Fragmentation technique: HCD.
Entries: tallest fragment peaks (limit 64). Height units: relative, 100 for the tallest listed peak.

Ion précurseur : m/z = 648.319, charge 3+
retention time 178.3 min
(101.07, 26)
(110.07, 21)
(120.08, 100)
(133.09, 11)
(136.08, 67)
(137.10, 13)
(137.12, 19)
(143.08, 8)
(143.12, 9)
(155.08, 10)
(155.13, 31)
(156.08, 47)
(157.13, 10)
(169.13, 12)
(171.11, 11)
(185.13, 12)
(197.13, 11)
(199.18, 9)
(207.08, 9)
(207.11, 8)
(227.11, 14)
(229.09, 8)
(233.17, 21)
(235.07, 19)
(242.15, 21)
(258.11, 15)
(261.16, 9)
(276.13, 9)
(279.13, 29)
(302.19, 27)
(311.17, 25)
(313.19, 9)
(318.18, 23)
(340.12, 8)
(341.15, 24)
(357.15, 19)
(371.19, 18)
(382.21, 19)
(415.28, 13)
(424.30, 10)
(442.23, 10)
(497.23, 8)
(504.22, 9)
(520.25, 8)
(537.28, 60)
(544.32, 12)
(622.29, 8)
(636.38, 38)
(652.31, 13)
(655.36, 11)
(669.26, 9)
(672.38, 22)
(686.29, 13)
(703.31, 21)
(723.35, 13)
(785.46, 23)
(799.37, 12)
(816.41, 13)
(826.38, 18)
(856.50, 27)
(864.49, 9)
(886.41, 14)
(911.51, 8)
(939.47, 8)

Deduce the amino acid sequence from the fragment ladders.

Neutral mass 1941.935 Da (precursor m/z 648.319, 3+).

y ladder from the C-terminus, baseline water + proton = 19.018:
y1 156.08: +137.06 = H
y2 227.11: +71.03 = A
y3 341.15: +114.04 = N
y5 537.28: +196.13 = a gap consistent with P + V
y6 652.31: +115.03 = D
y7 723.35: +71.04 = A
y8 886.41: +163.06 = Y
Gap between the last y ion and the whole peptide (MH+): 1056.53 = a stretch that the mass alone does not identify

b ladder as read from the N-terminus, with a proton (1.007) as the base:
b2 229.09: +228.08 = a gap consistent with M + P, or N + N
b3 357.15: +128.06 = Q
b4 504.22: +147.07 = F
b6 703.31: +199.09 = a gap consistent with A + Q
b7 816.41: +113.10 = L/I

b 816.41 plus y 886.41 differs from the neutral mass plus two protons by 241.13 = a gap consistent with L/I + Q

Sequence with mass gaps: [228.08]QF[199.09]L[241.13]YAD[196.13]NAH. L = Leu or Ile.

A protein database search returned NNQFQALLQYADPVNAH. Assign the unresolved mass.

NN weighs 228.086, for the gap of 228.08.
QA weighs 199.096, for the gap of 199.09.
LQ weighs 241.143, for the gap of 241.13.
PV weighs 196.121, for the gap of 196.13.
Calculated mass 1941.933 Da; observed 1941.935 Da.

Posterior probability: 99%
Labelled peaks:
y1: 156.08
y2: 227.11
y3: 341.15
y5: 537.28
y6: 652.31
y7: 723.35
y8: 886.41
b2: 229.09
b3: 357.15
b4: 504.22
b6: 703.31
b7: 816.41
y5-17: 520.25
b3-17: 340.12
b6-17: 686.29
b7-17: 799.37
AL-28 internal: 157.13
PV-28 internal: 169.13
AL internal: 185.13
PV internal: 197.13
LQ internal: 242.15
QF internal: 276.13
PVN internal: 311.17
QAL internal: 313.19
PVNA internal: 382.21
immonium Q: 101.07
immonium H: 110.07
immonium F: 120.08
immonium Y: 136.08